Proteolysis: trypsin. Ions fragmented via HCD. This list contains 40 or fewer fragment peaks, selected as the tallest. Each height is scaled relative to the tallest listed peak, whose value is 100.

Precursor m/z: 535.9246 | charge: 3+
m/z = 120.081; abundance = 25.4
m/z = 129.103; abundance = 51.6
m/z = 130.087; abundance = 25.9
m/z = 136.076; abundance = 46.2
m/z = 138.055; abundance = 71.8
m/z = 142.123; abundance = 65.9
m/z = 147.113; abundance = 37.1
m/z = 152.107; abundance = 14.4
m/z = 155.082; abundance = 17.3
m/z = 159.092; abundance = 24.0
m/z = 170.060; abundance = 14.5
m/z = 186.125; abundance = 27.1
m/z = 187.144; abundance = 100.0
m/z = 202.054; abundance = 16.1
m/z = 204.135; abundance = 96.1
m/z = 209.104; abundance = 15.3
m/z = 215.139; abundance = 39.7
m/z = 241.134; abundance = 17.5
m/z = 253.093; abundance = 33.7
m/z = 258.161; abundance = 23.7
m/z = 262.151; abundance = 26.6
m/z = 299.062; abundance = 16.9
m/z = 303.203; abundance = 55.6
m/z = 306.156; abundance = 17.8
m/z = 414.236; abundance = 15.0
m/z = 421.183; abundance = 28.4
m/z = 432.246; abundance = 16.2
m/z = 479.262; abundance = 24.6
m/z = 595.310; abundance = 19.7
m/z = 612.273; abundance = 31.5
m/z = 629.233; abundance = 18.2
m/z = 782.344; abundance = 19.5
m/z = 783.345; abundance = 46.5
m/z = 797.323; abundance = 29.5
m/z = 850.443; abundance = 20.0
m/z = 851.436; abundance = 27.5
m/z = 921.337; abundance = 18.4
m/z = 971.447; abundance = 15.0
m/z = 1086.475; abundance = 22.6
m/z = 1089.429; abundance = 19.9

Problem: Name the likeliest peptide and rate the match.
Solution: ITPAHDFNDYEVGK
Certainty: 99%
Also possible: none found

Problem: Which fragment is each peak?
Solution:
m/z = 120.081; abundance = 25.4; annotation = imm F
m/z = 129.103; abundance = 51.6; annotation = y1-H2O
m/z = 130.087; abundance = 25.9; annotation = y1-NH3
m/z = 136.076; abundance = 46.2; annotation = imm Y
m/z = 138.055; abundance = 71.8; annotation = ?
m/z = 142.123; abundance = 65.9; annotation = ?
m/z = 147.113; abundance = 37.1; annotation = y1
m/z = 152.107; abundance = 14.4; annotation = y3^2
m/z = 155.082; abundance = 17.3; annotation = ?
m/z = 159.092; abundance = 24.0; annotation = ?
m/z = 170.060; abundance = 14.5; annotation = ?
m/z = 186.125; abundance = 27.1; annotation = y2-H2O
m/z = 187.144; abundance = 100.0; annotation = a2
m/z = 202.054; abundance = 16.1; annotation = ?
m/z = 204.135; abundance = 96.1; annotation = y2
m/z = 209.104; abundance = 15.3; annotation = int(AH)
m/z = 215.139; abundance = 39.7; annotation = b2
m/z = 241.134; abundance = 17.5; annotation = ?
m/z = 253.093; abundance = 33.7; annotation = int(HD)
m/z = 258.161; abundance = 23.7; annotation = ?
m/z = 262.151; abundance = 26.6; annotation = ?
m/z = 299.062; abundance = 16.9; annotation = ?
m/z = 303.203; abundance = 55.6; annotation = y3
m/z = 306.156; abundance = 17.8; annotation = int(PAH)
m/z = 414.236; abundance = 15.0; annotation = y4-H2O
m/z = 421.183; abundance = 28.4; annotation = int(PAHD)
m/z = 432.246; abundance = 16.2; annotation = y4
m/z = 479.262; abundance = 24.6; annotation = ?
m/z = 595.310; abundance = 19.7; annotation = y5
m/z = 612.273; abundance = 31.5; annotation = y10^2
m/z = 629.233; abundance = 18.2; annotation = ?
m/z = 782.344; abundance = 19.5; annotation = ?
m/z = 783.345; abundance = 46.5; annotation = ?
m/z = 797.323; abundance = 29.5; annotation = ?
m/z = 850.443; abundance = 20.0; annotation = ?
m/z = 851.436; abundance = 27.5; annotation = ?
m/z = 921.337; abundance = 18.4; annotation = ?
m/z = 971.447; abundance = 15.0; annotation = y8
m/z = 1086.475; abundance = 22.6; annotation = y9
m/z = 1089.429; abundance = 19.9; annotation = ?